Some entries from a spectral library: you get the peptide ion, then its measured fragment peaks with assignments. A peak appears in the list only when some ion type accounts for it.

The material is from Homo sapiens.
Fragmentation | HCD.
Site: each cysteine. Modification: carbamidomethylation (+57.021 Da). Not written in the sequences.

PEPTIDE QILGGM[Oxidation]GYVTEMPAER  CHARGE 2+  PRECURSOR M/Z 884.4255
[101.0719, 213] (a1)
[136.0758, 211] (immonium Y)
[175.1193, 662] (y1)
[214.1550, 999] (a2)
[228.1355, 185] (int. LGG)
[242.1499, 531] (b2)
[452.2480, 220] (b5-NH3)
[472.2513, 660] (y4)
[603.2914, 346] (y5)
[833.3848, 692] (y7)
[875.4224, 314] (parent-H2O++)
[932.4562, 556] (y8)
[1152.5389, 788] (y10)
[1349.6222, 475] (y13-CH4SO)
[1413.6146, 254] (y13)
Conf.: very high